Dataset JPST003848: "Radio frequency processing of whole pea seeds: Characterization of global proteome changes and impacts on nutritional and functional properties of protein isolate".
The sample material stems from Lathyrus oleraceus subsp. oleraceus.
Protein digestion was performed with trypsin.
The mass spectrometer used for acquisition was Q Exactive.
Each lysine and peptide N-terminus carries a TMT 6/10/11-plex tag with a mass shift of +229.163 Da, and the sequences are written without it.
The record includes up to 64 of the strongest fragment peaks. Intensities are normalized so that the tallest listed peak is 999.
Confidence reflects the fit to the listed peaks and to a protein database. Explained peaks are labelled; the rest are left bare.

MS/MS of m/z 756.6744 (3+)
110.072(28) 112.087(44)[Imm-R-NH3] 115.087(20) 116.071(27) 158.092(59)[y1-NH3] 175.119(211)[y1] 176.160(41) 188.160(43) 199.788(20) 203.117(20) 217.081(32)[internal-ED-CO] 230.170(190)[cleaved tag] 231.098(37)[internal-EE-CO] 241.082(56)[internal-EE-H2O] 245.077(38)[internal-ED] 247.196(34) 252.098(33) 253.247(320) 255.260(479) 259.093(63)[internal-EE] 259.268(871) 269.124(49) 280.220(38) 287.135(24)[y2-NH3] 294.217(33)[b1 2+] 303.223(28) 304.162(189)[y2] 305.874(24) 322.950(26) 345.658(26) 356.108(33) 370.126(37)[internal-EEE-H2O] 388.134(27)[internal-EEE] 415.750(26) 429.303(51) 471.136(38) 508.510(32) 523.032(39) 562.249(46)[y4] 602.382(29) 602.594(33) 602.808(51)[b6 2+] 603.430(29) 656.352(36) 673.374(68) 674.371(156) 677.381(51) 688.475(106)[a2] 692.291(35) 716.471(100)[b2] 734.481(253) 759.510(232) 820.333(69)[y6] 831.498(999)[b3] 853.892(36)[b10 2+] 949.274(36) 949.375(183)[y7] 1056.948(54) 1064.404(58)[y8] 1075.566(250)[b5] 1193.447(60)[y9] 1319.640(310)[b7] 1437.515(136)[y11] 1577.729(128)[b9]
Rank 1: KEDEDEDEEEEEER [99%]
Modifications: only the fixed ones; Chemical formula: C85[13C]8H144N20[15N]2O43; Monoisotopic mass: 2266.9967 Da; Error: +2.1 ppm; Backbone bonds with an ion: 11 of 13; Order not shown by the fragments: E4-D5